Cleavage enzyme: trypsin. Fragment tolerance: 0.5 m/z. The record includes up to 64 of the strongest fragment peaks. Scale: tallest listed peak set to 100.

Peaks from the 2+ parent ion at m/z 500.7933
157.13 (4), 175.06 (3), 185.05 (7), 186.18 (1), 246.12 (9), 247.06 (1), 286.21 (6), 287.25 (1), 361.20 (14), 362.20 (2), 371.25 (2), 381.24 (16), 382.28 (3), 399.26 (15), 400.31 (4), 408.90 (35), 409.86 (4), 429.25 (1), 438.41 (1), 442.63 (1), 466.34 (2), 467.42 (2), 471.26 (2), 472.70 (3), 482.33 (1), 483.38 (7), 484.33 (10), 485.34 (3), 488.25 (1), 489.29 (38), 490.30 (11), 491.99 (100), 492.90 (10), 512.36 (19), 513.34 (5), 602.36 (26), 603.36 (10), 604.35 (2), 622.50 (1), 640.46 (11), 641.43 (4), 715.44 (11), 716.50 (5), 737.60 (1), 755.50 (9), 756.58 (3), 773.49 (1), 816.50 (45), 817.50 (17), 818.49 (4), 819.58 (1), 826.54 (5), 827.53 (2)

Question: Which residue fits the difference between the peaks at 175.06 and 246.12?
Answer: With a residue mass of 71.04, alanine (A) matches the gap of 71.06.

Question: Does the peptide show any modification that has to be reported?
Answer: No reportable modification.

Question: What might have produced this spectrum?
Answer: AITLLQDAR
Chance of being right: 0.99

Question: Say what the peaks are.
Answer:
- 175.06: y1
- 185.05: b2
- 246.12: y2
- 286.21: b3
- 361.20: y3
- 362.20: y3 M+1
- 371.25: a4
- 381.24: b4-H2O
- 399.26: b4
- 400.31: b4 M+1
- 408.90: y7(2+)
- 484.33: a5
- 489.29: y4
- 490.30: y4 M+1
- 491.99: prec-H2O(2+)
- 512.36: b5
- 513.34: b5 M+1
- 602.36: y5
- 603.36: y5 M+1
- 640.46: b6
- 641.43: b6 M+1
- 715.44: y6
- 716.50: y6 M+1
- 755.50: b7
- 756.58: b7 M+1
- 816.50: y7
- 817.50: y7 M+1
- 826.54: b8
- 827.53: b8 M+1

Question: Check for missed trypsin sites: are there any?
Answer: Zero.

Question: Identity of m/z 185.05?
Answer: What appears at m/z 185.05 is b2, namely the first 2 residues (AI), charge 1+.

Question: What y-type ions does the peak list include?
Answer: y1, y2, y3, y4, y5, y6 and y7.